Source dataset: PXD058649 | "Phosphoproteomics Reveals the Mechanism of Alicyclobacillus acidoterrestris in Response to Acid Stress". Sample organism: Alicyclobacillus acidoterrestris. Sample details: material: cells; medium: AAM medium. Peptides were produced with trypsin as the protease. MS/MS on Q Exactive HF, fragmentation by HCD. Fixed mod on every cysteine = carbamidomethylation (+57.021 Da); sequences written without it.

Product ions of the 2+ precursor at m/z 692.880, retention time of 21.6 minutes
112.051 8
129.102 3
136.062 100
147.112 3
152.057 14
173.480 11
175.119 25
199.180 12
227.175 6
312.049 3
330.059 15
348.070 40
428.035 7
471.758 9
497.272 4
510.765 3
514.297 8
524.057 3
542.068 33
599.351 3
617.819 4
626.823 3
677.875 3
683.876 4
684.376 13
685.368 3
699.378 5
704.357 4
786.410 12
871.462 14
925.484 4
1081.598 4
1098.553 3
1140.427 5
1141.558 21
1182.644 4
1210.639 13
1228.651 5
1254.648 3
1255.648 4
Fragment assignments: y1 at 175.119; y4 at 514.297; y6 at 699.378; y7 at 786.410; y8(2+) at 471.758; b2 at 227.175; b5 at 599.351; b8 at 871.462; b10 at 1081.598; b11 at 1210.639; y4-NH3 at 497.272; y8-NH3 at 925.484; y10-NH3 at 1141.558; y11-NH3 at 1254.648; a2 at 199.180; a11 at 1182.644; precursor-H2O(2+) at 683.876; y11-NH3 iso1 at 1255.648
First choice: ILSERSGQPLER [99%]
Formula: C58H101N19O20
Intensity explained: 35%
Bonds covered: 7 of 11
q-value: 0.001
Protein match: ATP-dependent Clp protease proteolytic subunit (clpP, T0BU74)
Organism: Alicyclobacillus acidoterrestris
Measured neutral mass: 1383.745 Da
Stretches of unproven order: S3-E4, G7-Q8, P9-L10